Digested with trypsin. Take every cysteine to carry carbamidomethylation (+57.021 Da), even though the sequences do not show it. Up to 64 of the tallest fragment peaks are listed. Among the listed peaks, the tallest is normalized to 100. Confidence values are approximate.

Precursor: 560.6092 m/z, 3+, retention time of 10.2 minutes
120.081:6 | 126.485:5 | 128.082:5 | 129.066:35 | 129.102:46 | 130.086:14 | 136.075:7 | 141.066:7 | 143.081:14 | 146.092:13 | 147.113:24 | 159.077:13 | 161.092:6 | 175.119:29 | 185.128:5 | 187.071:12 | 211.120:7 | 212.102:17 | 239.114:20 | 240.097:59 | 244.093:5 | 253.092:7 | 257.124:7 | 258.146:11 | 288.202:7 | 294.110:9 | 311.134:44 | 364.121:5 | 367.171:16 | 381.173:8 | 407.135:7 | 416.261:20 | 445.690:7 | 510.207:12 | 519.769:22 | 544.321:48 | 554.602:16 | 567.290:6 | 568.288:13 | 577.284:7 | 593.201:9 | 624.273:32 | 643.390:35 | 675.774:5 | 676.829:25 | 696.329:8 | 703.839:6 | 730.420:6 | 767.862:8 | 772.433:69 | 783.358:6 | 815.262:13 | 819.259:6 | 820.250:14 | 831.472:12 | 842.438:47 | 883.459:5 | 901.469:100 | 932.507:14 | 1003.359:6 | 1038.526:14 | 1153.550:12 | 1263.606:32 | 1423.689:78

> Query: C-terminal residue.
Arginine (R)

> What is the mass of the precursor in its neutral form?
1678.806 Da, from (m/z − 1.00728) × 3.

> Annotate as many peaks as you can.
175.119 [y1] | 288.202 [y2] | 416.261 [y3] | 544.321 [y4] | 643.390 [y5] | 772.433 [y6] | 901.469 [y7] | 1038.526 [y8] | 519.769 [y8(2+)] | 1153.550 [y9] | 577.284 [y9(2+)] | 676.829 [y11(2+)] | 1423.689 [y12] | 257.124 [b2] | 883.459 [y7-H2O] | 1263.606 [y10-H2O] | 703.839 [y12-NH3(2+)] | 767.862 [y13-NH3(2+)] | 239.114 [b2-H2O] | 240.097 [b2-NH3] | 311.134 [b3-NH3] | 624.273 [b6-H2O] | 381.173 [b7-H2O(2+)] | 445.690 [b8-H2O(2+)] | 510.207 [b9-H2O(2+)] | 554.602 [precursor-H2O(3+)] | 143.081 [internal-AA] | 244.093 [internal-QD] | 253.092 [internal-DH]

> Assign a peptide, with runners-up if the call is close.
QQAAQDHEEVQQLR (confidence 99%)

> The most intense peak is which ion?
At m/z 901.469 the ion is y7, which denotes the last 7 residues (EEVQQLR), charge 1+.

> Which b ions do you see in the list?
b2.

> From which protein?
Nucleoprotein TPR/MLP1 domain-containing protein (SMACR_00642, A0A8S8ZY40), residues 592 to 605.

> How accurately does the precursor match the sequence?
The mass error is +2.1 ppm, as the calculated m/z is 560.6080.